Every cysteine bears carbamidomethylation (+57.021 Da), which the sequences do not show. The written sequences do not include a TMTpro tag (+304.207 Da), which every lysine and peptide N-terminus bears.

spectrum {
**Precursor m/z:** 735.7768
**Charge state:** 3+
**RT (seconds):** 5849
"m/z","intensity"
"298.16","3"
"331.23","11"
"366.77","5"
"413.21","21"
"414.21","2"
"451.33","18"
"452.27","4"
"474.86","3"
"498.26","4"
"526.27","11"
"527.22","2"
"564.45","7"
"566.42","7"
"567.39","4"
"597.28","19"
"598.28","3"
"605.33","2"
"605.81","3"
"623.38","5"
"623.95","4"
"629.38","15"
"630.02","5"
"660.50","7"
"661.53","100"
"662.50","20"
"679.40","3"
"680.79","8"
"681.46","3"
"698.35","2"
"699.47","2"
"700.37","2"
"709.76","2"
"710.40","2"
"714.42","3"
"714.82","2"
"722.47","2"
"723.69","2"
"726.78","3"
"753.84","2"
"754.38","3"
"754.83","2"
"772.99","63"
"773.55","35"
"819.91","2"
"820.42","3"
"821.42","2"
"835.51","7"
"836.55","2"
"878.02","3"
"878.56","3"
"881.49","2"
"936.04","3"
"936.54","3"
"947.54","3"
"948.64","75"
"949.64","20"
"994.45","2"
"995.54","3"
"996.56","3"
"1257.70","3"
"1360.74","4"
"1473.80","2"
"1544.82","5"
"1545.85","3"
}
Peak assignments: 451.33 -> y1 +K; 564.45 -> y2 +L; 661.53 -> y3 +P; 331.23 -> y3++; 366.77 -> y4++ +A; 1257.70 -> y9; 629.38 -> y9++; 722.47 -> b5; 835.51 -> b6 +I; 948.64 -> b7 +I; 623.38 -> b10++ +PEA; 1360.74 -> b11 +D; 680.79 -> b11++; 1473.80 -> b12 +I; 1544.82 -> b13 +A; 772.99 -> b13++; 878.02 -> b15++ +PL; 452.27 -> y1 isotope; 662.50 -> y3 isotope; 836.55 -> b6 isotope; 949.64 -> b7 isotope; 1545.85 -> b13 isotope
Leading candidate: VFGGGIIPEADIAPLK
Est. probability: 0.99
Share of listed intensity explained: 66%
Cleavages seen: 9 of 15
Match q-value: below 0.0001
Source protein: Putative isobutyryl-CoA mutase, chain B (KY5_4891, A0A291QDY2)
Location: 92-107
Protein's organism: Streptomyces formicae
Observed mass: 2204.309 Da
Order not shown by the fragments: V1-G5, P8-A10

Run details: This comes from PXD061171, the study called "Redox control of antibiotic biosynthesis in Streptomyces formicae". The specimen is from Streptomyces formicae. Recorded for this sample: material: whole-cell biomass; medium: SFM agar; time: 5 days growth. The protein sample was treated with trypsin for digestion. Instrument: Orbitrap Eclipse (fragmentation by CID). Fragment tolerance: 0.5 m/z.